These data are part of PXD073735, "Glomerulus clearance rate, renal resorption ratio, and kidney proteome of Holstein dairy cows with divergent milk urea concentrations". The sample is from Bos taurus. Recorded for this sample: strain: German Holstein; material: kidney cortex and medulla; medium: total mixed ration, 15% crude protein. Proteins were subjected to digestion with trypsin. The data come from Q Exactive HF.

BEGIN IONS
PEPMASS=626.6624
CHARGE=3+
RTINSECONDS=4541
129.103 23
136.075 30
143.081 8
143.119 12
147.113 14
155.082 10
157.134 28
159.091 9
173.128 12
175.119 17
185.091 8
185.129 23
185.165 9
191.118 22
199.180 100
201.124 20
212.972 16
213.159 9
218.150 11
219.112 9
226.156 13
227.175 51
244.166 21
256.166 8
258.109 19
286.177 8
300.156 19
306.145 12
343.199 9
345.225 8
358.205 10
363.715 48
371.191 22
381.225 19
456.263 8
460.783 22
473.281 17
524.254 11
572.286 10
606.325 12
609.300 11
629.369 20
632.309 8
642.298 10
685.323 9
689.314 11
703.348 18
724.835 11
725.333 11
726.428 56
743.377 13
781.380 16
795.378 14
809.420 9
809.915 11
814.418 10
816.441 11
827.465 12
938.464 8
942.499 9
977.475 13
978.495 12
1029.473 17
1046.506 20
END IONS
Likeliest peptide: AFTGFIVEADTPGVQIGR
Conf.: 0.99
Modified residues: none | Monoisotopic mass: 1876.9683 Da | Matched intensity: 25% | Bond coverage: 9 of 17 | Residues the ladder does not order: A1-F2, T3-F5, I6-A9, G13-V14, I16-G17
Fragment assignments: y7 at 726.428; y7 2+ at 363.715; a2 at 191.118; y6 at 629.369; internal VEA at 300.156; y1 at 175.119; y4 at 473.281; y8 at 827.465; internal FTG at 306.145; b5 at 524.254; b2 at 219.112; y9 at 942.499; y4-NH3 at 456.263; y3 at 345.225